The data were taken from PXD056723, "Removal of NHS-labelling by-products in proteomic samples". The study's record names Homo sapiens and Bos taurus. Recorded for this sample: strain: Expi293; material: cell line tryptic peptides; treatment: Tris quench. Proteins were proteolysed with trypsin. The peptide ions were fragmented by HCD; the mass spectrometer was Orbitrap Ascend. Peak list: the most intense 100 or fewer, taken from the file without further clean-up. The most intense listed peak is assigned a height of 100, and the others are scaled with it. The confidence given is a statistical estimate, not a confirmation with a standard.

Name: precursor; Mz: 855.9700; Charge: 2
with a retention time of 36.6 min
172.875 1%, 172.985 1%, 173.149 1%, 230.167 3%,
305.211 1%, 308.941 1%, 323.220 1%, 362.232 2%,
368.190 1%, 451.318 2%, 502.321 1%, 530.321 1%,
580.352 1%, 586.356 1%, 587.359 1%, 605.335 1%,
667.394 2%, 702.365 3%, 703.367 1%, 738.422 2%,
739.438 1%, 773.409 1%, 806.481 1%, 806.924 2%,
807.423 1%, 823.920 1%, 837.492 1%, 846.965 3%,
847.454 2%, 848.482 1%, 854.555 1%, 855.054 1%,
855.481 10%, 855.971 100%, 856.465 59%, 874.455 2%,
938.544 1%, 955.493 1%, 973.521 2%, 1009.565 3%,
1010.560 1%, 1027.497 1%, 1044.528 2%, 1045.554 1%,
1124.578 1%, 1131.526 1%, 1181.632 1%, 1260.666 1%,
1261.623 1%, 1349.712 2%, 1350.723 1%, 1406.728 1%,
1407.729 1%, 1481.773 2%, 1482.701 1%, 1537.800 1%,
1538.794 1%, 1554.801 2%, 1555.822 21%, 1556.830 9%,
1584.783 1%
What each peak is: y1 = 451.318, y2 = 580.352, y3 = 667.394, y4 = 738.422, y5 = 837.492, y6 = 938.544, y7 = 1009.565, y9 = 1181.632, y11 = 1349.712, b1 = 362.232, b3 = 530.321, b5 = 702.365, b6 = 773.409, b7 = 874.455, b8 = 973.521, b8-H2O = 955.493, a3 = 502.321, precursor-H2O²⁺ = 846.965, precursor-NH3²⁺ = 847.454, precursor²⁺ = 855.971, whole tag = 305.211, b5+i = 703.367, precursor²⁺+i = 856.465, y7+i = 1010.560, y11+i = 1350.723
Proposed peptides: {"[TMTpro]-GPAGDATVASEK[TMTpro]": "near certain"}
PTMs: a TMTpro tag on the N-terminus and a TMTpro tag on K12; Mass error: -11.1 ppm; Explained intensity: 74%; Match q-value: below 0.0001; From protein: Neutral amino acid transporter B(0) (SLC1A5, Q15758); Taxon: Homo sapiens; Measured neutral mass: 1709.925 Da